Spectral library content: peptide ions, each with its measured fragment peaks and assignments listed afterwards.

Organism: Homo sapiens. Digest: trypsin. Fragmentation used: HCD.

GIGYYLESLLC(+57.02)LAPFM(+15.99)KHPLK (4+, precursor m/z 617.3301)
102.056 195 immonium E
110.072 52 immonium H
119.049 76
120.081 359 immonium F
129.103 425 y1-H2O+
130.065 75
136.076 883 immonium Y
137.060 60
143.118 999 a2+
161.662 48
171.113 294 b2+
172.956 45
173.129 65
193.099 199
212.103 79
232.098 53
246.127 75 LC(+57.02)-CO internal
274.122 64 LC(+57.02) internal
302.011 53
357.251 85 y3+
384.156 218 GYY internal
385.748 61
441.845 61
497.644 68
497.984 59
507.280 68 y8++
507.784 82 y8++ isotope
519.436 50
531.346 68
542.802 116 y9++
597.344 83
599.351 68 y10++
620.784 98
622.807 57
670.365 104
679.360 214 y11++
685.369 93
735.897 115 y12++
743.773 61
760.428 65
788.104 66
835.956 190 y14++
836.462 246 y14++ isotope
900.477 207 y15++
908.884 64
949.557 73 y8-CH4SO+
957.017 205 y16++
1013.560 206 y8+
1039.558 66
1102.817 71
1780.971 67
ID confidence: 0.99